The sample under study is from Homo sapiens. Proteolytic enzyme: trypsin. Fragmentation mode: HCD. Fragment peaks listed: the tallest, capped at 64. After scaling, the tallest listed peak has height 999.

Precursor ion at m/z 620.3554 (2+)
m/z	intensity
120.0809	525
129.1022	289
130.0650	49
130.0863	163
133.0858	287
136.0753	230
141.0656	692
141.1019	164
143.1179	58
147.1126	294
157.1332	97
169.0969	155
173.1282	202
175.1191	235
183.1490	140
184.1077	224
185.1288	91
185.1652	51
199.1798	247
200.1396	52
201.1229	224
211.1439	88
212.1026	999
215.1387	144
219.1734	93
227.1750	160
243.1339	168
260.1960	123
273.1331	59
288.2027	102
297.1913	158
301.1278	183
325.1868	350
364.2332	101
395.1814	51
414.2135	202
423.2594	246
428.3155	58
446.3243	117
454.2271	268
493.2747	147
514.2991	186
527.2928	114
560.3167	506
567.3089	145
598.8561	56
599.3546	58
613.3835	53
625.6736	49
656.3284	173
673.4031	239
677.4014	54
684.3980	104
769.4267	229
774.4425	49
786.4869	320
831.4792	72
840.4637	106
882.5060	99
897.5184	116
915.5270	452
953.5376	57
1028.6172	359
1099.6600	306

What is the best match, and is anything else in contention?
(+43.01)-PALELLHYLK (99%)

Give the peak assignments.
b2 212.1026
b1 141.0656
y4 560.3167
y7 915.5270
y8 1028.6172
b3 325.1868
y6 786.4869
y9 1099.6600
y1 147.1126
y1-H2O 129.1022
b4 454.2271
internal LL-CO 199.1798
y3 423.2594
y5 673.4031
imm. Y 136.0753
a2 184.1077
internal LHY 414.2135
internal HY 301.1278
internal LE 243.1339
y1-NH3 130.0863
internal LL 227.1750
a3 297.1913
internal ELLH 493.2747
b5 567.3089
internal LE-CO 215.1387
y2 260.1960
y7-H2O 897.5184
internal LLHY 527.2928
internal LLH 364.2332
internal AL-CO 157.1332
internal AL 185.1288
internal HY-CO 273.1331

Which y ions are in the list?
y1, y2, y3, y4, y5, y6, y7, y8 and y9.

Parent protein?
Small ribosomal subunit protein mS29 (DAP3, P51398), residues 104 to 113.

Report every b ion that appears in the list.
b1, b2, b3, b4 and b5.

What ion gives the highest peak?
The peak at m/z 212.1026 is b2: the first 2 residues (PA), charge 1+.